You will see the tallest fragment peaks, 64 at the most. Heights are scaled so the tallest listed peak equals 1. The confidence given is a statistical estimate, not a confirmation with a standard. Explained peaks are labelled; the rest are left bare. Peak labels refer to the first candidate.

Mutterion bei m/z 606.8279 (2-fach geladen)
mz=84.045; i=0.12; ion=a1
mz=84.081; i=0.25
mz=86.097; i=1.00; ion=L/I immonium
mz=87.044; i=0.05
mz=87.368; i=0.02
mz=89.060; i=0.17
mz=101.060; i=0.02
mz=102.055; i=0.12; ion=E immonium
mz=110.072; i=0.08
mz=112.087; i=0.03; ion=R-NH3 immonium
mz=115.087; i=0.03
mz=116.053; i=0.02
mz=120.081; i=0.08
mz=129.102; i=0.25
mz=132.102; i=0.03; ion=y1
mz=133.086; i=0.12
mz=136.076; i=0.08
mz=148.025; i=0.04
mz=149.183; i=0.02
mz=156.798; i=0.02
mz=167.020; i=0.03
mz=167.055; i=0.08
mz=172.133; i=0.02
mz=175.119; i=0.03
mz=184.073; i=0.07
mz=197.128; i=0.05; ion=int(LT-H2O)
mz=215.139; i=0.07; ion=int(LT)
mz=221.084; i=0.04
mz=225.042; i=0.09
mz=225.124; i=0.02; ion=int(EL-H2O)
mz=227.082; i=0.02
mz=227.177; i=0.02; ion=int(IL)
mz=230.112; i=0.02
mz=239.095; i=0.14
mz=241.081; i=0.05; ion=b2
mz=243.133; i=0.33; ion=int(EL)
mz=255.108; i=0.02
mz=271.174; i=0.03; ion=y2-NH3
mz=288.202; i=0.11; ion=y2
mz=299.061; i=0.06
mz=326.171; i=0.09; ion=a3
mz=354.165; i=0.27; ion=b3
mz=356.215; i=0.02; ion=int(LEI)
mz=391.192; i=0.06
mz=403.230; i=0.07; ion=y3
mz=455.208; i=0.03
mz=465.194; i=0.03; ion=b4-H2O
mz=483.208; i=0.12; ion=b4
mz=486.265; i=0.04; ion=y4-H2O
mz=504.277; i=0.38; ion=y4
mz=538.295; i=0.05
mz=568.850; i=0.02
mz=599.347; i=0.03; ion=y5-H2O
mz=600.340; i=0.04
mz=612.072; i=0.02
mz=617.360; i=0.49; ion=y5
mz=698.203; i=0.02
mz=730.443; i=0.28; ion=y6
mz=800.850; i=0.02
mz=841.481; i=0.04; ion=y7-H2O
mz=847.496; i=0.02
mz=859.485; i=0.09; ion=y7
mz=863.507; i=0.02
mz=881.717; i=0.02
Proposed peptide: [Gln->pyro-Glu]-QELEILTDRL
Probability: 0.99
Calculated monoisotopic mass: 1211.6398 Da
Mass error: +1.2 ppm
Explained intensity: 64%
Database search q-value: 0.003
Source protein: Guanylate cyclase soluble subunit beta-1 (GUCY1B1, Q02153)
Position in protein: 367-376
Species: Homo sapiens

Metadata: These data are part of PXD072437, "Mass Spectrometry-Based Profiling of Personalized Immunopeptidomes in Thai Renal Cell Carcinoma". Species of origin: Homo sapiens. The sample: material: kidney tumour tissue; clinical group: renal cell carcinoma; extract: HLA class I immunopeptides (W6/32 immunoprecipitation); fraction: 6. No protease step here; the peptides were measured undigested. The data come from Q Exactive HF.